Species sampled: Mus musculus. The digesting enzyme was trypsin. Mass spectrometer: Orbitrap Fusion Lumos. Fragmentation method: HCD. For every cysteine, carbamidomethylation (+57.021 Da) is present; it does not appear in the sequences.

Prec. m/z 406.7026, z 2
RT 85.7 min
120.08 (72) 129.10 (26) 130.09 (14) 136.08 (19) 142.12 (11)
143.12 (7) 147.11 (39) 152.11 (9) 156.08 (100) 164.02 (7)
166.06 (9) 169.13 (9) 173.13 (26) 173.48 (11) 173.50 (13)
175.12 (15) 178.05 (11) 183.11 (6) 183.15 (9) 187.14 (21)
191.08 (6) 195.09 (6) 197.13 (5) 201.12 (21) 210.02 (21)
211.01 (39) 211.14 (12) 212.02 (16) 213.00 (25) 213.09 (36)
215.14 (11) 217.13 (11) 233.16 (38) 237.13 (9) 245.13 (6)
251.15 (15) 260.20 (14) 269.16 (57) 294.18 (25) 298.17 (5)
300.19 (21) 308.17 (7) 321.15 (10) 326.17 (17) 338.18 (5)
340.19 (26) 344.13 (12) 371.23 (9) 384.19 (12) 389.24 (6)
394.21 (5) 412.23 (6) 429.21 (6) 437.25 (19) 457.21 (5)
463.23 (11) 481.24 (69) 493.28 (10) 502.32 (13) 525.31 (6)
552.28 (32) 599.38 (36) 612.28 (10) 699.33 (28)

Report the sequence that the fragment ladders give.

With a charge of 2+, the precursor at m/z 406.7026 amounts to 811.391 Da as a neutral molecule.

From the C-terminus, the y series, with water plus one proton (19.018) as its origin:
y1 156.08: +137.06 = H
y2 269.16: +113.08 = L/I
y3 384.19: +115.03 = D
y4 481.24: +97.05 = P
y5 612.28: +131.04 = M
Between the last y ion and the whole peptide (MH+): 200.12 = a gap that fits L/I + S, or T + V (order open)

b-ion series, N-terminus onward, starting at 1.007 (a proton):
b2 201.12: +200.11 = a gap that fits L/I + S, or T + V (order open)
b4 429.21: +228.09 = a gap that fits M + P, or N + N (order open)
From the last b ion to the whole peptide (MH+ - H2O): 365.18 = a gap, left open

Together the steps give {200.11}MPDLH, with each open stretch written as its mass. Any L could be I.

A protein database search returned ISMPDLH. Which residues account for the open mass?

200.11 = IS (calculated 200.116)
Peptide mass: 811.390 Da (calculated).

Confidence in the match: 0.98
Matched peaks: y1 156.08, y2 269.16, y3 384.19, y4 481.24, y5 612.28, b2 201.12, b4 429.21, y2-H2O 251.15, y4-H2O 463.23, b2-H2O 183.11, a2 173.13, int. PDL 326.17, int. MPD 344.13, int. MPDL 457.21